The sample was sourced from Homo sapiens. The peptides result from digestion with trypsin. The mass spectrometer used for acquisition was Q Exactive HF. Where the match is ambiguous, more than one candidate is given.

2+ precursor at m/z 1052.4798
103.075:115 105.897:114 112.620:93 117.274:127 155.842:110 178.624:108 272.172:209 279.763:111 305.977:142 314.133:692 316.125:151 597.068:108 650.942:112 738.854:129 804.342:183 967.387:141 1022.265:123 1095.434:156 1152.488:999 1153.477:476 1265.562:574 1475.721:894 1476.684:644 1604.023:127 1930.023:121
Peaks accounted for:
ion	m/z
y2 +PR	272.172
y7	804.342
y10 +GQY	1152.488
y11 +I	1265.562
y13 +PI	1475.721
b4	316.125
int. SPE	314.133
Assignment: NGGSPESPIIGQYC[Carbamidomethyl]GNSNPR
How sure: fairly high
Modifications: carbamidomethylation on C14; Molecular formula: C86H134N28O32S; Calculated monoisotopic mass: 2102.9440 Da; Error: +0.5 ppm; Bonds covered: 6 of 19; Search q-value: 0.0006; From protein: Cubilin (CUBN, O60494); Organism: Homo sapiens; Neutral mass: 2102.945 Da